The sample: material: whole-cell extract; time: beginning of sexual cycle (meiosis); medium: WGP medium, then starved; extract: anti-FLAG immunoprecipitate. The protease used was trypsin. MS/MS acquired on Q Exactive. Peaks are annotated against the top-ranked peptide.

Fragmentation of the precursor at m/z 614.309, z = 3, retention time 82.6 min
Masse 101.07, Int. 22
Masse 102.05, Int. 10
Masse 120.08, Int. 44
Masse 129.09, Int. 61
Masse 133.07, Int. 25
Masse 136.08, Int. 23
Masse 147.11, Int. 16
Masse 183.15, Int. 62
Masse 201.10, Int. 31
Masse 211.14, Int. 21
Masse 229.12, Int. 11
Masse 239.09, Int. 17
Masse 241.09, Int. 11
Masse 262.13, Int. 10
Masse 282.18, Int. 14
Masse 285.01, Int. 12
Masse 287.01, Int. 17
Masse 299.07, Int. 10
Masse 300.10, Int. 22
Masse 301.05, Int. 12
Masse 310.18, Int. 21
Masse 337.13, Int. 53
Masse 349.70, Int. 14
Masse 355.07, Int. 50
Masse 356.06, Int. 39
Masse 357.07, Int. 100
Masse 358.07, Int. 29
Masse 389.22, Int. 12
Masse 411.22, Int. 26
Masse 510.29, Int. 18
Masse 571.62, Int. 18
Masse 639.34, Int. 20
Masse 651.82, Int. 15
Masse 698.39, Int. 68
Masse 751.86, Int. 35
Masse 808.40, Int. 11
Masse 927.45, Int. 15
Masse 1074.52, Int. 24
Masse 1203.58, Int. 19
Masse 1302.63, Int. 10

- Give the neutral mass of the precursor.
  1839.905 Da, where the mass equals 3 times (m/z − 1.00728).

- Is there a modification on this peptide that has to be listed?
  The answer is no.

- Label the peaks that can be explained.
  120.08: imm F; 136.08: imm Y; 147.11: y1; 282.18: internal APL; 310.18: y2; 349.70: y5++; 389.22: internal PYK; 411.22: internal PLAE; 510.29: internal PLAEV; 571.62: y14+++; 639.34: internal PLAEVE; 651.82: y10++; 698.39: y5; 751.86: y12++; 808.40: y13++; 927.45: y7; 1074.52: y8; 1203.58: y9; 1302.63: y10

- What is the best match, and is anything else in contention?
  GAPLAEVEFNDPYKYK [99%]